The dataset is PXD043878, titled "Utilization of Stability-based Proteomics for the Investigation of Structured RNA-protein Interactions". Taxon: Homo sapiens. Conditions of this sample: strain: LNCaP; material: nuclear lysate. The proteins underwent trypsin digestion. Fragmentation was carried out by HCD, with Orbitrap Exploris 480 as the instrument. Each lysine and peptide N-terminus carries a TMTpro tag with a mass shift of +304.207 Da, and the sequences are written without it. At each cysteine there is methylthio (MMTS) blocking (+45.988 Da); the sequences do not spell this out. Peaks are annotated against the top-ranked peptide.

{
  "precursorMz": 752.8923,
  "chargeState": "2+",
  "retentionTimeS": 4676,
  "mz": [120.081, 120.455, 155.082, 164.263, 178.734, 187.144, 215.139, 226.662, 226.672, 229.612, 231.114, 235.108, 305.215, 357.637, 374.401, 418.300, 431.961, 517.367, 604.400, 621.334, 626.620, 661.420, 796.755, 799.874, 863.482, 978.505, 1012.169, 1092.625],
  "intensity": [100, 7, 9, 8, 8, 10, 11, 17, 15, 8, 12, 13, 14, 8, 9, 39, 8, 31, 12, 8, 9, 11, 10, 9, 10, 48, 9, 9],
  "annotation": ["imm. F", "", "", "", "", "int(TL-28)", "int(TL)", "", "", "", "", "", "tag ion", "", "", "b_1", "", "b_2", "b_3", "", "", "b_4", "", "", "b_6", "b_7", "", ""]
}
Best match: LVSGSDDFTLF (confidence 0.99)
Intensity explained: 62% | Backbone bonds with an ion: 6 of 10 | From protein: Notchless protein homolog 1 (NLE1, Q9NVX2) | Measured neutral mass: 1503.770 Da | Order not shown by the fragments: S5-D6, F8-F11